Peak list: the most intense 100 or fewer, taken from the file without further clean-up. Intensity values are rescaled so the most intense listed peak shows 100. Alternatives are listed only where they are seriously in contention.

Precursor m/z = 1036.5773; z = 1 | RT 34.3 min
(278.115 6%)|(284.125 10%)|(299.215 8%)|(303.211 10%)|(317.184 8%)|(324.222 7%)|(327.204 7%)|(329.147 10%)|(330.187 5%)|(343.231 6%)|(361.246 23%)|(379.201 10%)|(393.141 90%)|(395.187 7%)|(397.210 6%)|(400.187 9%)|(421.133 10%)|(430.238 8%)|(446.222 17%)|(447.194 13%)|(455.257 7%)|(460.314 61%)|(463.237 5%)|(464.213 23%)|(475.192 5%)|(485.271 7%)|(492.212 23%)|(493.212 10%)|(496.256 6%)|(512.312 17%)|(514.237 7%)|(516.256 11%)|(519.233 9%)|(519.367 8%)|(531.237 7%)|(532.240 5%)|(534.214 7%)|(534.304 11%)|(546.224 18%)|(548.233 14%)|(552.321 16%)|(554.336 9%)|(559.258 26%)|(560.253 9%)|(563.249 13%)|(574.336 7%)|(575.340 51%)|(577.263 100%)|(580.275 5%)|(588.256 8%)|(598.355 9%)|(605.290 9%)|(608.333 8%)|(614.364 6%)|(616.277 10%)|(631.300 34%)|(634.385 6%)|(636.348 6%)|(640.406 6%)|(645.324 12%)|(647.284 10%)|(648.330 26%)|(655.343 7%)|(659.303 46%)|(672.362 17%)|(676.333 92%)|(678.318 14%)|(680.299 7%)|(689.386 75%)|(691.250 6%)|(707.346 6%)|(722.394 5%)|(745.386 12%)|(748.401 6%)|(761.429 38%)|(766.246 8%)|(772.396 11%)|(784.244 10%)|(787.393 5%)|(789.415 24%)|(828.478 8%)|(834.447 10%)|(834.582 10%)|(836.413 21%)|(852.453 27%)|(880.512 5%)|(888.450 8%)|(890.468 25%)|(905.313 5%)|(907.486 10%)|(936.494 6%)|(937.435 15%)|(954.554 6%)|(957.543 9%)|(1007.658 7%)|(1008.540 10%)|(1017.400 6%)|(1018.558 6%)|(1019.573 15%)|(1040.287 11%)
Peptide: AIYNDVLTK (99%)
Modifications: none; Molecular formula: C47H77N11O15; Theoretical neutral mass: 1035.5601 Da; Mass error: +9.6 ppm; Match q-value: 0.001; Neutral mass: 1035.570 Da; Order taken from the database: A1-I2
Identified fragments: 278.115 = internal YN; 329.147 = internal NDV; 343.231 = y3-H2O; 361.246 = y3; 393.141 = internal YND; 460.314 = y4; 492.212 = internal YNDV; 493.212 = internal YNDV iso1; 559.258 = b5-H2O; 560.253 = b5-H2O iso1; 575.340 = y5; 577.263 = b5; 648.330 = a6; 659.303 = b6-NH3; 672.362 = y6-NH3; 676.333 = b6; 689.386 = y6; 761.429 = a7; 772.396 = b7-NH3; 789.415 = b7; 834.447 = y7-H2O; 852.453 = y7; 890.468 = b8; 1018.558 = parent-H2O

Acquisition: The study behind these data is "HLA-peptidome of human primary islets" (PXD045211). Material from Homo sapiens was analysed. Experimental condition: material: pancreatic islets; clinical group: non-diabetic donor; treatment: none (untreated); extract: HLA class I-bound peptides (W6/32 immunoprecipitation). Data were acquired on peptides that had not been treated with a protease. The mass spectrometer was timsTOF SCP.